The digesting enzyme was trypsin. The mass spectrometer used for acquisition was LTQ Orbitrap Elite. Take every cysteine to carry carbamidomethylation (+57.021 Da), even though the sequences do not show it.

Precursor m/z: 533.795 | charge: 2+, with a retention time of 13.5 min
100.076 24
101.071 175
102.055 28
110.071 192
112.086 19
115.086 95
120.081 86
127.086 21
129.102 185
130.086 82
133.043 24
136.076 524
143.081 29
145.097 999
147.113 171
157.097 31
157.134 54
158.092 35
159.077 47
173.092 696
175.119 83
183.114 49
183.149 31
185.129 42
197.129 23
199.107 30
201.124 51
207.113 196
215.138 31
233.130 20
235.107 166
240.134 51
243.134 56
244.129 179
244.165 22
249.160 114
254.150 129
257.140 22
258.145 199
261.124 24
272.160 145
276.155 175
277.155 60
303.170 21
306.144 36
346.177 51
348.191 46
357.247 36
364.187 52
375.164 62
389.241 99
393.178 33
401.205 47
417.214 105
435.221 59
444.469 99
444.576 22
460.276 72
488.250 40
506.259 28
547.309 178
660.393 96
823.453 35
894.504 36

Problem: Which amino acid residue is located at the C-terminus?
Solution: It is lysine (K).

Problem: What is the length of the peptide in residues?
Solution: A total of 10 residues.

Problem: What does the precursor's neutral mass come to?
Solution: The m/z less the proton mass (1.00728), all multiplied by 2, is 1065.575 Da.

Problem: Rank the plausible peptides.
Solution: TAAYISAIEK (very high, 99%)

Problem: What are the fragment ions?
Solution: y1 147.113, y2 276.155, y3 389.241, y4 460.276, y5 547.309, y6 660.393, y7 823.453, b2 173.092, b3 244.129, y1-H2O 129.102, y1-NH3 130.086, y2-H2O 258.145, a2 145.097, int AA-CO 115.086, int AA 143.081, int AI-CO 157.134, int SA 159.077, int IS-H2O 183.114, int AI 185.129, int IS 201.124, int AY-CO 207.113, int IE-CO 215.138, int AY 235.107, int IE 243.134, int YI-CO 249.160, int ISA-H2O 254.150, int ISA 272.160, int YI 277.155, int AAY 306.144, int YIS-H2O 346.177, int AYI 348.191, int YIS 364.187, int SAIE 401.205, int AYIS 435.221, Imm-E 102.055, Imm-Y 136.076

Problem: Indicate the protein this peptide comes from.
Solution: glutamate dehydrogenase [NAD(P)(+)] (CLF_110991, G7YLC0, Clonorchis sinensis), residues 529 to 538 (not unique: other genes encoding it, 2).

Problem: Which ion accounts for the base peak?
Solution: Ion a2 is the peak at m/z 145.097: the first 2 residues (TA), charge 1+, minus CO.